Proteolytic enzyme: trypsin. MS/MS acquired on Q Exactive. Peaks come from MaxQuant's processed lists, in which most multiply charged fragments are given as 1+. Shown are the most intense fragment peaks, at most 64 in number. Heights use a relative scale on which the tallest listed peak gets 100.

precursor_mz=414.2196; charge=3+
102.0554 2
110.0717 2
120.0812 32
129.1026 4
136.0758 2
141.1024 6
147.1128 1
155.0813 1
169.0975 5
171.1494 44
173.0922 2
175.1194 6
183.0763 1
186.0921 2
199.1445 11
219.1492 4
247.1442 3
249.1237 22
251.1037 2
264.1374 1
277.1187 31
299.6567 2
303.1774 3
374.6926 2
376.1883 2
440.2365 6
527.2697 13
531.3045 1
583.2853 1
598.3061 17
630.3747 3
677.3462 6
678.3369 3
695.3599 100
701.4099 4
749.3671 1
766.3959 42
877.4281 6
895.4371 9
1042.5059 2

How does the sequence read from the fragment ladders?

The precursor at m/z 414.2196, charge 3+, has a neutral mass of 1239.637 Da.

Reading the y ions from the C-terminus, with water plus a proton (19.018) as the start:
y1 175.1194: +156.1016 = R
y2 303.1774: +128.0580 = Q
y3 440.2365: +137.0591 = H
y4 527.2697: +87.0332 = S
y5 598.3061: +71.0364 = A
y6 695.3599: +97.0538 = P
y7 766.3959: +71.0360 = A
y8 895.4371: +129.0412 = E
y9 1042.5059: +147.0688 = F
Intact peptide (MH+) less the final y ion: 198.14 = a gap consistent with V + V

Reading, N- to C-terminus: <198.14>FEAPASHQR (unresolved stretches are given as masses).

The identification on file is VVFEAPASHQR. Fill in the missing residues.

198.14 = VV (calculated 198.137)
Peptide mass: 1239.636 Da (calculated).

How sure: 0.99
Explained peaks:
175.1194	y1
303.1774	y2
440.2365	y3
527.2697	y4
264.1374	y4++
598.3061	y5
299.6567	y5++
695.3599	y6
766.3959	y7
895.4371	y8
1042.5059	y9
199.1445	b2
677.3462	y6-H2O
678.3369	y6-NH3
749.3671	y7-NH3
374.6926	y7-H2O++
877.4281	y8-H2O
171.1494	a2
141.1024	internal AP-CO
169.0975	internal AP
219.1492	internal VF-CO
247.1442	internal VF
249.1237	internal FE-CO
277.1187	internal FE
376.1883	internal VFE
102.0554	immonium E
110.0717	immonium H
120.0812	immonium F